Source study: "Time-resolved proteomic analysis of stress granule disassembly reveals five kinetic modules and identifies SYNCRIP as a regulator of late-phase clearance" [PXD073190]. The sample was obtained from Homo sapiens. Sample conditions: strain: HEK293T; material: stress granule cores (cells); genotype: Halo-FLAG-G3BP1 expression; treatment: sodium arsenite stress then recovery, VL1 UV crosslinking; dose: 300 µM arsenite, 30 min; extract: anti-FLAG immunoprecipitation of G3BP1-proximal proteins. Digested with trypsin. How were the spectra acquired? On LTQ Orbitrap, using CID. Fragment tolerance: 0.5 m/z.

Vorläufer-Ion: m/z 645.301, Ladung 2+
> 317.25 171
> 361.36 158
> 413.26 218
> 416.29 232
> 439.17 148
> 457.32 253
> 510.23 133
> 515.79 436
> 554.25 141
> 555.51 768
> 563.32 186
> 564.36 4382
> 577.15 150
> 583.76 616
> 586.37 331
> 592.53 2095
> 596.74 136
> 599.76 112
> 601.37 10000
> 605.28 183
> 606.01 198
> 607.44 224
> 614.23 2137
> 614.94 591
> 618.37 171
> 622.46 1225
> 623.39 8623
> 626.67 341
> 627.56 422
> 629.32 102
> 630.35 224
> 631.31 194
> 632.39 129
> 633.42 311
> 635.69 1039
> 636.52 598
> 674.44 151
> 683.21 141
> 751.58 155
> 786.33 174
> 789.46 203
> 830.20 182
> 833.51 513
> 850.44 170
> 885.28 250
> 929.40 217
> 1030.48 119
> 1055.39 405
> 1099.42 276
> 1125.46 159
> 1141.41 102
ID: TNAENEFVTIK and an aluminium ion in place of three protons (+23.958 Da), position not fixed by the fragments
Estimated probability: 40%
Observed mass: 1288.587 Da
Peaks accounted for: 607.44 (y5+), 833.51 (y7-NH3+), 929.40 (b8+)